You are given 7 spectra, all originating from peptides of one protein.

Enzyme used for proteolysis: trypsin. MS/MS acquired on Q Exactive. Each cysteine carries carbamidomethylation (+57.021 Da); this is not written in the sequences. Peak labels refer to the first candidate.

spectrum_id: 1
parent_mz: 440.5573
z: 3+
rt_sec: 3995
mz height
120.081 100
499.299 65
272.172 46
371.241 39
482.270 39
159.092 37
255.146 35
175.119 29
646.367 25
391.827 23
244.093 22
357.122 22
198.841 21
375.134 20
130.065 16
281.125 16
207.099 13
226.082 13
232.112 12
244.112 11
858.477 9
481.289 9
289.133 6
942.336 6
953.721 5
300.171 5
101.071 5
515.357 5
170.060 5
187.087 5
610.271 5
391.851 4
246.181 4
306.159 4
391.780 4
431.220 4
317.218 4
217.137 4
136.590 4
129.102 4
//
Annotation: immonium F at 120.081; y4 at 499.299; y2 at 272.172; y3 at 371.241; y4-17 at 482.270; immonium W at 159.092; y2-17 at 255.146; y1 at 175.119; y5 at 646.367; b2 at 244.093; b3-18 at 357.122; b3 at 375.134; b2-18 at 226.082; y4-18 at 481.289; internal-LW at 300.171; immonium Q at 101.071; y2(2+) at 136.590
Sequences that fit:
1. ENMLWFQVPR - 0.99

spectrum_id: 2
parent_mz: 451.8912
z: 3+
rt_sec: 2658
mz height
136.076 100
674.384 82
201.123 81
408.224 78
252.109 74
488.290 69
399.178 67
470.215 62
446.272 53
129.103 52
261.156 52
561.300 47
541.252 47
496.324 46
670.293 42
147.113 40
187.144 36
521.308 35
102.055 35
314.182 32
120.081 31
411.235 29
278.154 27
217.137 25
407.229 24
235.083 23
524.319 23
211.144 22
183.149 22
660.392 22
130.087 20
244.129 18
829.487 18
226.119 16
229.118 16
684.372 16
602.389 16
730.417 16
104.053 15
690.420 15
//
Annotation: immonium Y at 136.076; y3 at 408.224; b2 at 252.109; b3 at 399.178; b4 at 470.215; y1-18 at 129.103; y2 at 261.156; b5 at 541.252; b6 at 670.293; y1 at 147.113; y4 at 521.308; immonium E at 102.055; immonium F at 120.081; b2-17 at 235.083; y1-17 at 130.087; y2-17 at 244.129; y5 at 684.372
Sequences that fit:
1. NHFAAEYIFNK - 0.99
Probably co-isolated: KANPIVLEPIMK/3 at m/z 451.60, with y2 at 278.154; b3 at 314.182; b4 at 411.235; y4 at 488.290; b5 at 524.319; y6 at 730.417; y7 at 829.487

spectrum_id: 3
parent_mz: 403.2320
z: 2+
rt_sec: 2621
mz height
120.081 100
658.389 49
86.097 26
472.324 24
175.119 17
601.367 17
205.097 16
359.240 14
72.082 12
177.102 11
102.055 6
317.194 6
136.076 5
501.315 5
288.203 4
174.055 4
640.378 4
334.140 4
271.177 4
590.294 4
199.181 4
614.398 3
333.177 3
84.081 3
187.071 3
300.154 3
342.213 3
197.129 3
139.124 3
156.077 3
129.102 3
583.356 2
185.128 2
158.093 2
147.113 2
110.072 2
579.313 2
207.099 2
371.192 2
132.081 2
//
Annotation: immonium F at 120.081; y6 at 658.389; immonium L/I at 86.097; y4 at 472.324; y1 at 175.119; y5 at 601.367; b2 at 205.097; y3 at 359.240; a2 at 177.102; immonium E at 102.055; y2 at 288.203; y6-18 at 640.378; b3 at 334.140; y2-17 at 271.177; internal-GE at 187.071; internal-GEL at 300.154; y3-17 at 342.213; y5-18 at 583.356; internal-LA at 185.128; y1-17 at 158.093; internal-GELA at 371.192
Sequences that fit:
1. FGELALR - 0.99

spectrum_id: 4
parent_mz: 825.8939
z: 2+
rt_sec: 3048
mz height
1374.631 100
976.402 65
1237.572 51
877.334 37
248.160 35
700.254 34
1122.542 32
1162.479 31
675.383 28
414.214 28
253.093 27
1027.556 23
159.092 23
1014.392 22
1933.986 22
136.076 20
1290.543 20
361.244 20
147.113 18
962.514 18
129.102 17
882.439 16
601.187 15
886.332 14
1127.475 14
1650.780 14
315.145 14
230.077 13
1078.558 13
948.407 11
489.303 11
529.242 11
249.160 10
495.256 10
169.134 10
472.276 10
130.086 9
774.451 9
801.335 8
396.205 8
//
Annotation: y11 at 1374.631; b8 at 976.402; y10 at 1237.572; b7 at 877.334; y2 at 248.160; y9 at 1122.542; b9 at 1162.479; y5 at 675.383; b3 at 414.214; internal-HD at 253.093; immonium W at 159.092; immonium Y at 136.076; b10 at 1290.543; y3 at 361.244; y1 at 147.113; y8 at 962.514; y1-18 at 129.102; precursor at 1650.780; internal-WQ at 315.145; a8 at 948.407; y4 at 489.303; b4 at 529.242; a2 at 249.160; y4-17 at 472.276; y1-17 at 130.086; y6 at 774.451; b3-18 at 396.205
Sequences that fit:
1. YLHDCGMVWQLTK - 0.99

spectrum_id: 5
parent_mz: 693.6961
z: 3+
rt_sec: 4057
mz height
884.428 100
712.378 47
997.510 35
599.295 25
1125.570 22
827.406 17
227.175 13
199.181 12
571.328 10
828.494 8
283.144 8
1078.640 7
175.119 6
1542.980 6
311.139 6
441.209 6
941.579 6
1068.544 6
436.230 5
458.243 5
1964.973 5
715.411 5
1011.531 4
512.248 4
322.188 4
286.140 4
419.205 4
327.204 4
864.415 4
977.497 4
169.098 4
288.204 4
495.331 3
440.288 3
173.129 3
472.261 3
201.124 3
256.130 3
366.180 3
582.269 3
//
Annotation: y7 at 884.428; y5 at 712.378; y8 at 997.510; y4 at 599.295; y10 at 1125.570; y6 at 827.406; b2 at 227.175; a2 at 199.181; b5 at 571.328; y1 at 175.119; internal-PASQG at 441.209; y9 at 1068.544; y3 at 436.230; internal-LVNM at 458.243; b10 at 1011.531; internal-PASQGA at 512.248; y2 at 322.188; internal-IGD at 286.140; y3-17 at 419.205; internal-LVN at 327.204; internal-PA at 169.098; b4 at 440.288; internal-PAS at 256.130; y4-17 at 582.269
Sequences that fit:
1. ILVNMPASQGAIGDIYNFR - 0.99

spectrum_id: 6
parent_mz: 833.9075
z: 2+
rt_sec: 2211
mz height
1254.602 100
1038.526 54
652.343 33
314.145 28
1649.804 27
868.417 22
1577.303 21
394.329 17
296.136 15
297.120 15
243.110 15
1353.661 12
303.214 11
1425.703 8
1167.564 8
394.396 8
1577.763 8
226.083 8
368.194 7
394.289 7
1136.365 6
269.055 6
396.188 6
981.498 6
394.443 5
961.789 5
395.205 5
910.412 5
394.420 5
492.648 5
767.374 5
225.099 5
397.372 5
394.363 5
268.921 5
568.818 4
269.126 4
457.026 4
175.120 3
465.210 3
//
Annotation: y11 at 1254.602; y9 at 1038.526; y5 at 652.343; b3 at 314.145; y7 at 868.417; b3-18 at 296.136; b3-17 at 297.120; b2 at 243.110; y12 at 1353.661; y2 at 303.214; y10 at 1167.564; b2-17 at 226.083; b4-17 at 396.188; y8 at 981.498; b4-18 at 395.205; y6 at 767.374; b2-18 at 225.099
Sequences that fit:
1. QNAVSEGLTDYADRK - 0.99

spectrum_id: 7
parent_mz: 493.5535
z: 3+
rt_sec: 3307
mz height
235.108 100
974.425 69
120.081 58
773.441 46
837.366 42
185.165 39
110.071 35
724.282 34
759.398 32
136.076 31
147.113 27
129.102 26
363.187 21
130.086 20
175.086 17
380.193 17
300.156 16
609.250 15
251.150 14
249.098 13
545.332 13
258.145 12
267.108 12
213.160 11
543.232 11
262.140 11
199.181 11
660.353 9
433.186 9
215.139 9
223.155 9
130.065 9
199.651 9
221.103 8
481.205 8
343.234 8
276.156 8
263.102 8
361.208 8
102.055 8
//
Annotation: a2 at 235.108; y8 at 974.425; immonium F at 120.081; y7 at 837.366; immonium H at 110.071; y6 at 724.282; y1 at 147.113; y1-18 at 129.102; y3 at 363.187; y1-17 at 130.086; internal-LEH at 380.193; y5 at 609.250; internal-HL at 251.150; internal-EH-18 at 249.098; y2-18 at 258.145; internal-EH at 267.108; y9-18(2+) at 543.232; internal-HL-28 at 223.155; internal-HLDD at 481.205; y2 at 276.156; b2 at 263.102; immonium E at 102.055
Sequences that fit:
1. DFLEHLDDMSEK - 0.99
Probably co-isolated: LVLDALVDK/2 at m/z 493.30, with b2 at 213.160; y2 at 262.140; y3 at 361.208; y5 at 545.332; y6 at 660.353; y7 at 773.441

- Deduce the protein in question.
  Aldehyde-alcohol dehydrogenase (adhE, A0A0B7H3C5, Treponema phagedenis).

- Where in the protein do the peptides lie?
  NHFAAEYIFNK (69-79), ILVNMPASQGAIGDIYNFR (393-411), ENMLWFQVPR (448-457), QNAVSEGLTDYADRK (463-477), YLHDCGMVWQLTK (486-498), FGELALR (563-569), DFLEHLDDMSEK (819-830).

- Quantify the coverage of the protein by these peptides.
  10% of the sequence (87 out of 884 residues).